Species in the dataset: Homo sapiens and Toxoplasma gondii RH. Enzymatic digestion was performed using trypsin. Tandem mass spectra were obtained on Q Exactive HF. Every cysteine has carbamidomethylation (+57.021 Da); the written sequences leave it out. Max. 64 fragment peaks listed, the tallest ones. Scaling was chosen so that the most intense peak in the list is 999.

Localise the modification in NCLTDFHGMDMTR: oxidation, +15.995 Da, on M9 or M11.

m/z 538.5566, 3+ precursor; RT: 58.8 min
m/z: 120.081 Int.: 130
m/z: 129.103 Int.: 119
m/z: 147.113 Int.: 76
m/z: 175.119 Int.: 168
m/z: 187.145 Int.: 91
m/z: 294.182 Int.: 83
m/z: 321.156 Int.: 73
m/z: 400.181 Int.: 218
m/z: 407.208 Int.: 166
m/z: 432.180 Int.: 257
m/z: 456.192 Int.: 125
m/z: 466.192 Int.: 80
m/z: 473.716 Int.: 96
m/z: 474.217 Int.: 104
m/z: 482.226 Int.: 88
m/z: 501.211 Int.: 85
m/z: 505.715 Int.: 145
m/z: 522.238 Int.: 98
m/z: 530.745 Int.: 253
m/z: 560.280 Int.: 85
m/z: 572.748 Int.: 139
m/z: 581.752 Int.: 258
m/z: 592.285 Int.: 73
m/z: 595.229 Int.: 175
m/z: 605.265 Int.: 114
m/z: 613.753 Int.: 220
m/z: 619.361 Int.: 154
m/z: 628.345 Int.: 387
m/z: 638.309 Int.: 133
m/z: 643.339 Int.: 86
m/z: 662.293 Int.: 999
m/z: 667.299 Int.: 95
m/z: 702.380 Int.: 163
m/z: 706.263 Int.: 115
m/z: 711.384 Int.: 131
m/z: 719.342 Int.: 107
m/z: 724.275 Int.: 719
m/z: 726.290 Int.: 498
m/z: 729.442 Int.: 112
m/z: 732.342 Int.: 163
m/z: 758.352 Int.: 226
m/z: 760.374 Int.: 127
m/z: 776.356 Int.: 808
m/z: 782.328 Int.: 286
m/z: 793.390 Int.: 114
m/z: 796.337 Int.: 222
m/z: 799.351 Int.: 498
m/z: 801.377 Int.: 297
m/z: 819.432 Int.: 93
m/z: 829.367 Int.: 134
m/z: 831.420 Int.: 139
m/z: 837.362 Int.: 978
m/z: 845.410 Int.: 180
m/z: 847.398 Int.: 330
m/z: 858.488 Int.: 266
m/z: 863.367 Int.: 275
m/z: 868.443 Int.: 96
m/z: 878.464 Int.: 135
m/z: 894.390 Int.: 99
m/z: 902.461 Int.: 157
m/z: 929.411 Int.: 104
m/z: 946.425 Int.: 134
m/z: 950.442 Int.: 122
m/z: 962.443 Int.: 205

So it is M9: NCLTDFHGM(+15.99)DMTR. Compatible with y3 at 407.208 and y4 at 522.238: M9. Not compatible: M11.

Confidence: 0.99
Assignments: 662.293 (y6-CH4SO) | 726.290 (y6) | 799.351 (y7-CH4SO) | 581.752 (y10-CH4SO++) | 432.180 (y7++) | 613.753 (y10++) | 400.181 (y7-CH4SO++) | 595.229 (b10-H2O++) | 175.119 (y1) | 407.208 (y3) | 505.715 (y8++) | 946.425 (y8-CH4SO) | 120.081 (imm. F) | 474.217 (y8-CH4SO++ isotope) | 522.238 (y4) | 473.716 (y8-CH4SO++)